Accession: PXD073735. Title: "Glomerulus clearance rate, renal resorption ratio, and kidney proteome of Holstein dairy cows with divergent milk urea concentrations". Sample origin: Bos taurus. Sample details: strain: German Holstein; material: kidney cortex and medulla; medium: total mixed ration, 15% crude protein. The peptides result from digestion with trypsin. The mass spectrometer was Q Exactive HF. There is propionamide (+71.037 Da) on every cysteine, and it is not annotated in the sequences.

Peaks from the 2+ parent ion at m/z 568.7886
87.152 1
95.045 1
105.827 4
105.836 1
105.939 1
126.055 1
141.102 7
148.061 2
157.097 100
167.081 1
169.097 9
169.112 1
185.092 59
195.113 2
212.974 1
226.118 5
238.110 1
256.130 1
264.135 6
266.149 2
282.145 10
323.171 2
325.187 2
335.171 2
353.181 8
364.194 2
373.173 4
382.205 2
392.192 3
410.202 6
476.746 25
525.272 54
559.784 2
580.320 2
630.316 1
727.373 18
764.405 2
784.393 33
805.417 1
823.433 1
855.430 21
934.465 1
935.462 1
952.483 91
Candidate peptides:
1. SPPAGPTRPGAE, 0.99
PTMs: none
Mass error: +0.4 ppm
Explained intensity: 97%
Backbone bonds with an ion: 8 of 11
Explained peaks: 141.102 = internal PA-28, 148.061 = y_1, 157.097 = a_2, 167.081 = b_2-18, 169.097 = internal PA, 185.092 = b_2, 195.113 = internal PP, 226.118 = internal PAG, 256.130 = internal GPT, 264.135 = b_3-18, 266.149 = internal PPA, 282.145 = b_3, 323.171 = internal PPAG, 325.187 = a_4, 335.171 = b_4-18, 353.181 = b_4, 364.194 = y_7^2, 373.173 = y_4, 392.192 = b_5-18, 410.202 = b_5, 476.746 = y_10^2, 525.272 = y_11^2, 559.784 = parent-18^2, 580.320 = internal PAGPTR, 630.316 = y_6, 727.373 = y_7, 764.405 = b_8, 784.393 = y_8, 855.430 = y_9, 934.465 = y_10-18, 935.462 = y_10-17, 952.483 = y_10